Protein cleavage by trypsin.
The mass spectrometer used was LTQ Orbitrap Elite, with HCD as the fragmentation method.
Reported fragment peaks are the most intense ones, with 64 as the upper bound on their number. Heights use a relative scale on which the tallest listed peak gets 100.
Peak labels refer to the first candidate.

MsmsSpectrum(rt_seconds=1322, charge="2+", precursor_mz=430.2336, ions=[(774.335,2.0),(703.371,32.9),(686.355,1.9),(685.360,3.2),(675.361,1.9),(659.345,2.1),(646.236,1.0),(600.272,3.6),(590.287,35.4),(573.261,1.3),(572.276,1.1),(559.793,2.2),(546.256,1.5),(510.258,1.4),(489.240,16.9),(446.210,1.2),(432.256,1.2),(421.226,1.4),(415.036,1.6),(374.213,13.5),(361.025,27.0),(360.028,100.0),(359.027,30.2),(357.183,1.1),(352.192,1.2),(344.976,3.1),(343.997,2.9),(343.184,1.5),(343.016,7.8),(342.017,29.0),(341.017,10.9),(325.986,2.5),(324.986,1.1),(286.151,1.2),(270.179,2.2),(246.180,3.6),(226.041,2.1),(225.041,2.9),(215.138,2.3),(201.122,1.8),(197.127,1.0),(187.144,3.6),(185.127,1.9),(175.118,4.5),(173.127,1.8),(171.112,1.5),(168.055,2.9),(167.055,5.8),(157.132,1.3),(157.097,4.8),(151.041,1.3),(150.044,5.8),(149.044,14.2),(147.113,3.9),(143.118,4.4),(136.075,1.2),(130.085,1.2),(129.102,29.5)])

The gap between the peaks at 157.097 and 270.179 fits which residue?
Observed difference: 113.082. Matching residue: leucine or isoleucine (L/I). Residue mass: 113.084.

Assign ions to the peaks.
175.118 [y1 +R] | 374.213 [y3 +AQ] | 489.240 [y4 +D] | 590.287 [y5 +T] | 703.371 [y6 +L] | 352.192 [y6++] | 157.097 [b2 +GV] | 270.179 [b3 +L] | 286.151 [y2-NH3] | 357.183 [y3-NH3] | 572.276 [y5-H2O] | 573.261 [y5-NH3] | 343.184 [y6-H2O++] | 129.102 [a2] | 421.226 [precursor-H2O++]

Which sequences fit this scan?
GVLTDAQR
Match probability: 99%
Other possibilities: nothing close

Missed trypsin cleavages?
No, none.